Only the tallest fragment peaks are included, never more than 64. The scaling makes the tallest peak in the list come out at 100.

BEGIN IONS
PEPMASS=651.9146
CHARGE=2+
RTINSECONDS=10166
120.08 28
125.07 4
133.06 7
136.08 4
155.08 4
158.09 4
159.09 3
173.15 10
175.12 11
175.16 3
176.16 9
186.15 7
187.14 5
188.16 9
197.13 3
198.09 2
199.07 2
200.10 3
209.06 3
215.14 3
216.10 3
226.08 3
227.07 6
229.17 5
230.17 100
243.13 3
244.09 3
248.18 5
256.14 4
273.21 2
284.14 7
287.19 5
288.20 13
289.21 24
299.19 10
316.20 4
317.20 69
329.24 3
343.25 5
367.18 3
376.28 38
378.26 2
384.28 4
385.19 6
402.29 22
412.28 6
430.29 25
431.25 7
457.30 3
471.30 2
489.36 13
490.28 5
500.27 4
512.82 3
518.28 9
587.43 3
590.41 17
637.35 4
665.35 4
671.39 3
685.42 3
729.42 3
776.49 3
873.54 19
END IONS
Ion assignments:
376.28: y1 +K[+229.1629]
489.36: y2 +L
590.41: y3 +T
776.49: y4 +W
873.54: y5 +P
317.20: b1 +[+229.1629]-S
430.29: b2 +L
412.28: b2-H2O
289.21: a1
402.29: a2
367.18: int(PWT-H2O)
385.19: int(PWT)
159.09: W immonium
230.17: intact tag
Top candidate: [+229.1629]-SLPWTLK[+229.1629], 99%
Modified residues: a TMT 6/10/11-plex tag on the N-terminus and a TMT 6/10/11-plex tag on K7 | Formula: C57[13C]8H105N11[15N]2O14 | Theoretical neutral mass: 1301.8113 Da | Precursor error: +2.6 ppm | Intensity explained: 57% | Backbone bonds with an ion: 6 of 6 | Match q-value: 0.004 | Neutral mass: 1301.815 Da

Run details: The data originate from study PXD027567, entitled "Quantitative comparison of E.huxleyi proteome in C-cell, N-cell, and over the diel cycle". Biological source: Emiliania huxleyi. Proteolytic enzyme: trypsin. MS/MS on Q Exactive HF, fragmentation by HCD.